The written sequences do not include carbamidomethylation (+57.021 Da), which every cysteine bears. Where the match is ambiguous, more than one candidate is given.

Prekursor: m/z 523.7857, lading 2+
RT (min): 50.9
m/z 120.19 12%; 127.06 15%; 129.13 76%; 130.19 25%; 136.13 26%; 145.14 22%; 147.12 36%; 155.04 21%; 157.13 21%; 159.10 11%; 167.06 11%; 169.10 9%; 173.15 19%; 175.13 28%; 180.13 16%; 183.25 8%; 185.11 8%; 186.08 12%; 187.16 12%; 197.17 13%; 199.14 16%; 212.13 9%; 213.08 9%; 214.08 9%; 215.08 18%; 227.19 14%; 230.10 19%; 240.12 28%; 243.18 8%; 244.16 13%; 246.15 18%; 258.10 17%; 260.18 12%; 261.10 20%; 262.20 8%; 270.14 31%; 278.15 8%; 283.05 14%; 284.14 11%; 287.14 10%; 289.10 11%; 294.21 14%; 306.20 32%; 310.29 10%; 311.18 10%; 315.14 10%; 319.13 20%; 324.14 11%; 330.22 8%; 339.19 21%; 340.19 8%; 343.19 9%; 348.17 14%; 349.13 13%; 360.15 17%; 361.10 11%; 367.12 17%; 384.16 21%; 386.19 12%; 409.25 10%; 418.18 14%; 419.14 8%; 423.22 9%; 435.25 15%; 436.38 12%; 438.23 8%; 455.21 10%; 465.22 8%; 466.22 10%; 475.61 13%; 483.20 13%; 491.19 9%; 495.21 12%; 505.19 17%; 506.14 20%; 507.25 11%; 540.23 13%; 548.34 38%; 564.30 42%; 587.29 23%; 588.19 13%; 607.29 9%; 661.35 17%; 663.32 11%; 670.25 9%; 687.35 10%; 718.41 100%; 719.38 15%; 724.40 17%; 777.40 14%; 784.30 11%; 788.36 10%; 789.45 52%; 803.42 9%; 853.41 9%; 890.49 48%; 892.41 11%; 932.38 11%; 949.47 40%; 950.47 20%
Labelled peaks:
m/z 129.13: a2
m/z 157.13: b2
m/z 175.13: y1
m/z 230.10: a3
m/z 240.12: b3-H2O
m/z 258.10: b3
m/z 289.10: y2-NH3
m/z 306.20: y2
m/z 386.19: b5
m/z 418.18: y3-NH3
m/z 435.25: y3
m/z 548.34: y4
m/z 661.35: y5
m/z 718.41: y6
m/z 719.38: y6 M+1
m/z 789.45: y7
m/z 890.49: y8
Peptide call: GVTAGILEMR, 0.99
PTMs: none
Monoisotopic mass: 1045.5590 Da
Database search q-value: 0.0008
Cleavage: one end was not made by the enzyme
Stretches of unproven order: G1-V2

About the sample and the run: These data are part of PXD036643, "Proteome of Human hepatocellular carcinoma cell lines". Derived from Homo sapiens. Sample details: run type: fraction series; strain: HCCLM3; material: cultured cells; health: hepatocellular carcinoma; medium: DMEM with 10% fetal bovine serum; extract: whole-cell lysate tryptic peptides, high-pH reversed-phase fractionated; fraction: 4. Cleavage enzyme: trypsin. Mass spectrometer: Q Exactive HF. Fragmentation method: HCD. MS2 resolution: low (0.5 m/z tolerance).